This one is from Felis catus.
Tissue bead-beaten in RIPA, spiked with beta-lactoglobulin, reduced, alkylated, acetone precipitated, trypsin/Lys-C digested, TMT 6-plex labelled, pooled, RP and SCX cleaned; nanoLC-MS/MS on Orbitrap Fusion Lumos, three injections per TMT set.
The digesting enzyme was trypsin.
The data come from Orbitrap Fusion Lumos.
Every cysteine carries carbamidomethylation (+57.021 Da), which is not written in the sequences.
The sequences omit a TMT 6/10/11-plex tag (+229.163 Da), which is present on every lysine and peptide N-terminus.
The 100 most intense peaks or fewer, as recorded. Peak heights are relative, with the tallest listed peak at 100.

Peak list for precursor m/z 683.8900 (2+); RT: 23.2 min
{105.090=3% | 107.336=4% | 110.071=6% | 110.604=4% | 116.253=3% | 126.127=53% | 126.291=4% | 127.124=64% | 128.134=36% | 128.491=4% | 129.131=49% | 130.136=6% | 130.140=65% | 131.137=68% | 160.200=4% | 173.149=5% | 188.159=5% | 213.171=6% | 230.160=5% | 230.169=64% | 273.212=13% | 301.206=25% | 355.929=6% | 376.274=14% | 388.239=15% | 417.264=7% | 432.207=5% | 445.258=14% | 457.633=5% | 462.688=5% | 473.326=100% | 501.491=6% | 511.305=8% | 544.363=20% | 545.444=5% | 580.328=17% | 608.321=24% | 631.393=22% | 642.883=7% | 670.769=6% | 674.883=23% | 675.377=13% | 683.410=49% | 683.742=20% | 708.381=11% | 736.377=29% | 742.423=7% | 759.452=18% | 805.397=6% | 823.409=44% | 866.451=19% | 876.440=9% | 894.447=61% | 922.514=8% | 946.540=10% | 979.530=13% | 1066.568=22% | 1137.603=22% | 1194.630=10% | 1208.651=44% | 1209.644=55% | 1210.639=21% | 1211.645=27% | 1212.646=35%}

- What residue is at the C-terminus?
  K = lysine.

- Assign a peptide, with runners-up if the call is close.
  ASGYQSAPK
Match confidence: 0.99

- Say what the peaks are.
  reporter at 126.127; reporter at 127.124; reporter at 128.134; reporter at 129.131; reporter at 130.136; reporter at 130.140; reporter at 131.137; intact tag at 230.169; a1 at 273.212; b1 at 301.206; y1 at 376.274; b2 at 388.239; a3 at 417.264; b3 at 445.258; y2 at 473.326; y3 at 544.363; a4 at 580.328; b4 at 608.321; y4 at 631.393; precursor-H2O++ at 674.883; a5 at 708.381; b5 at 736.377; y5-NH3 at 742.423; y5 at 759.452; b6-H2O at 805.397; b6 at 823.409; a7 at 866.451; b7-H2O at 876.440; b7 at 894.447; y6 at 922.514; y7 at 979.530; y8 at 1066.568

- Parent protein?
  PWWP domain-containing protein (HDGF, A0ABI7X5Q9), residues 140 to 148.

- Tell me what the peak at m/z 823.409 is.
  The ion b6 accounts for m/z 823.409: the first 6 residues (ASGYQS), charge 1+.